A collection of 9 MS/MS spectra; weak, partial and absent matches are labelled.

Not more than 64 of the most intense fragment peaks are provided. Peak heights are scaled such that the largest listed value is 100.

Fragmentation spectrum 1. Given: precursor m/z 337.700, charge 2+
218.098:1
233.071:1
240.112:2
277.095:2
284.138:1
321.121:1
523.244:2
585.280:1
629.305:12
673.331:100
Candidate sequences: unidentified
Neutral mass: 673.385 Da

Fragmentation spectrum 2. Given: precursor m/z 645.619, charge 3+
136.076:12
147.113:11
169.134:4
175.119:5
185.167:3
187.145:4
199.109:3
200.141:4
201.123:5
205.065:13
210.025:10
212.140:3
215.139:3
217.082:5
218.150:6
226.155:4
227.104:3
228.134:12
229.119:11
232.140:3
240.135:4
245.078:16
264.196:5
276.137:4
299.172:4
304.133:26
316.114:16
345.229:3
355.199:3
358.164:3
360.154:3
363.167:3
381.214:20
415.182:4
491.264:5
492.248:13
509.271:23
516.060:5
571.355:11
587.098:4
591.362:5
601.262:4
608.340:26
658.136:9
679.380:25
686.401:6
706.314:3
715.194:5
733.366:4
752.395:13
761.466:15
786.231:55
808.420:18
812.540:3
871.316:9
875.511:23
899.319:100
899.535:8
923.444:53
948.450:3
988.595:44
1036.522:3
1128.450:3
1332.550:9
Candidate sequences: none found
Neutral mass: 1933.835 Da

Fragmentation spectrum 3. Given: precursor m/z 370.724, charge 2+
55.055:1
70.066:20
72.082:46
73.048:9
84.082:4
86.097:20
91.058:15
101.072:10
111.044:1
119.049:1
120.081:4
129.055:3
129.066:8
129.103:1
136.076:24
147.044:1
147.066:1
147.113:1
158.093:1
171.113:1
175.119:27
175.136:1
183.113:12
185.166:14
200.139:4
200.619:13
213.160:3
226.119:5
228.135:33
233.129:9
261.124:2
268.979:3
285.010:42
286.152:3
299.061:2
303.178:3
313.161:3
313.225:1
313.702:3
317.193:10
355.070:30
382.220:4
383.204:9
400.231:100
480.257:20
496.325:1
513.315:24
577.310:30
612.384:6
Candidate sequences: {"GAVIPQR": "90%"}
Neutral mass: 739.433 Da
Assignments: [(70.066, "imm. P"), (72.082, "imm. V"), (86.097, "imm. L/I"), (101.072, "a2"), (129.066, "b2"), (158.093, "y1-17"), (171.113, "AV internal"), (175.119, "y1"), (185.166, "VI-28 internal"), (200.139, "a3"), (213.160, "VI internal"), (226.119, "PQ internal"), (228.135, "b3"), (286.152, "y2-17"), (303.178, "y2"), (382.220, "y3-18"), (383.204, "y3-17"), (400.231, "y3"), (513.315, "y4"), (612.384, "y5")]

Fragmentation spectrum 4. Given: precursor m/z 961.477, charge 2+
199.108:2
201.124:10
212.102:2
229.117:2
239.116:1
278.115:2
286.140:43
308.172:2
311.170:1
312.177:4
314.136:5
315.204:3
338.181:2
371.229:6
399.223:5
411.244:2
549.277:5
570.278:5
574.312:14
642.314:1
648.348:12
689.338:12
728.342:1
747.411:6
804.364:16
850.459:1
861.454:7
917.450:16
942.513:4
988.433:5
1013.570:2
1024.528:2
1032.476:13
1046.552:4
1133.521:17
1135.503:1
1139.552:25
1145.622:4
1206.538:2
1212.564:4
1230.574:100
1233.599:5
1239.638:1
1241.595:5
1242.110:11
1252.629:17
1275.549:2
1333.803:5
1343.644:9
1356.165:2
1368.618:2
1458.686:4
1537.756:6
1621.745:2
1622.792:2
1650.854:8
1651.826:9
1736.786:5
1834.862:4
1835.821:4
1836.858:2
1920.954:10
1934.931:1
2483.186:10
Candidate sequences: not identified
Neutral mass: 1920.939 Da

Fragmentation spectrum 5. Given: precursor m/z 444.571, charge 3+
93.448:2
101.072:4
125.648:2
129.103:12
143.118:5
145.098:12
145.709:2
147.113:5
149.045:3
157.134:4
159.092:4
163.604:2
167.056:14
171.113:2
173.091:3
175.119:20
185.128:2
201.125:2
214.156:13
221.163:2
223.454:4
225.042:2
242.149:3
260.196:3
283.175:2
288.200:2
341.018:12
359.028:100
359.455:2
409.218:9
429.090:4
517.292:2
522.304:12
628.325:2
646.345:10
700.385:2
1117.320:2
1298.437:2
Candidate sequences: none found
Neutral mass: 1330.691 Da

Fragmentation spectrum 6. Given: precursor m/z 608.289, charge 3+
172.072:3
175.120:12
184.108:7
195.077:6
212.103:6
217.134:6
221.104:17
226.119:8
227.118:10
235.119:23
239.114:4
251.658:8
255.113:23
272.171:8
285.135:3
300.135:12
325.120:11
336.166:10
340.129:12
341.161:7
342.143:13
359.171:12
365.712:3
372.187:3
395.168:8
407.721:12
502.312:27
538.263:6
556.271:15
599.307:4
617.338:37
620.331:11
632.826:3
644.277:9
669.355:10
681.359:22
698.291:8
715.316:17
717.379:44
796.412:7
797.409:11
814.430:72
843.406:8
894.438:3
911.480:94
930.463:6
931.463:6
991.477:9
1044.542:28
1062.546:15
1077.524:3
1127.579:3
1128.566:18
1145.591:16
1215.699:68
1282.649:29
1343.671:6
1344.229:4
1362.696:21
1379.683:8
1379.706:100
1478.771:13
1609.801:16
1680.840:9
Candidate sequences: no confident match
Neutral mass: 1821.845 Da

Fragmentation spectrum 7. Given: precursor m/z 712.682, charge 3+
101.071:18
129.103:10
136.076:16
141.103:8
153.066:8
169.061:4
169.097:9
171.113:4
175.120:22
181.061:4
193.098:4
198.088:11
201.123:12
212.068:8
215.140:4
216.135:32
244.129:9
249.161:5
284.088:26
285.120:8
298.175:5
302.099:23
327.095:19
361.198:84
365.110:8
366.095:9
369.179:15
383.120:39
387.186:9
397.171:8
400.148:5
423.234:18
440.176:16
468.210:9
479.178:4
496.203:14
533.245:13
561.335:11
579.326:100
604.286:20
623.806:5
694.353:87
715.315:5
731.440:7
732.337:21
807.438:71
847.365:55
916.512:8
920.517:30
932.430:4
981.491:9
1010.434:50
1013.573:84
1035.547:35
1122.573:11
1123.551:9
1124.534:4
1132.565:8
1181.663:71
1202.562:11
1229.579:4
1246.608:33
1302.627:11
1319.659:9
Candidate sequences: {"YGTAGFRM(ox)NSDLLDGVTFR": "90%"}
Neutral mass: 2135.024 Da
Assignments: [(136.076, "imm. Y"), (175.120, "y1"), (193.098, "a2"), (361.198, "GFR internal"), (423.234, "y3"), (579.326, "y5"), (694.353, "y6"), (807.438, "y7"), (920.517, "y8"), (1035.547, "y9"), (1122.573, "y10"), (1319.659, "y12-64")]

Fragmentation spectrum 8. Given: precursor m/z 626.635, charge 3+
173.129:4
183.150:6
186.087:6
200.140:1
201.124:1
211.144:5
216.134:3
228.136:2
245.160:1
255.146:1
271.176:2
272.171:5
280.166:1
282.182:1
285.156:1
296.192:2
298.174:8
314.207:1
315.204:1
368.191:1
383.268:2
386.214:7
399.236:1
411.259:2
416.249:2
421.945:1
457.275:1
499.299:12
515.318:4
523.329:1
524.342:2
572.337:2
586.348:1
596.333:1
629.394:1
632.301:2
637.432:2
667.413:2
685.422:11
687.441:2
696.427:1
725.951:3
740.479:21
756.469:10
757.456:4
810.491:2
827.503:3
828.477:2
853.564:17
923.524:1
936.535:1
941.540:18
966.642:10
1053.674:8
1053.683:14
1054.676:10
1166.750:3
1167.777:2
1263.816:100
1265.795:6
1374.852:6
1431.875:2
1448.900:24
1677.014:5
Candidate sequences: none found
Neutral mass: 1876.883 Da

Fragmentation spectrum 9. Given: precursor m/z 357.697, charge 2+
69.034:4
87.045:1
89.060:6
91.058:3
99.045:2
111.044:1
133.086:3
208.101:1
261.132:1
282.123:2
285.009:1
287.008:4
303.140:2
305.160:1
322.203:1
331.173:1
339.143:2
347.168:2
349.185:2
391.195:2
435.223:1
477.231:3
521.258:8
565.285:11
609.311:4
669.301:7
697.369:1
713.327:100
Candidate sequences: unassigned
Neutral mass: 713.379 Da

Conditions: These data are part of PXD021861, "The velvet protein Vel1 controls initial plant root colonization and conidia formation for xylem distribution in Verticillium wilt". The sample was sourced from Verticillium dahliae JR2. Digest: trypsin. Acquisition instrument: Q Exactive HF. Charge deconvolution was applied to those fragments whose charge was readable.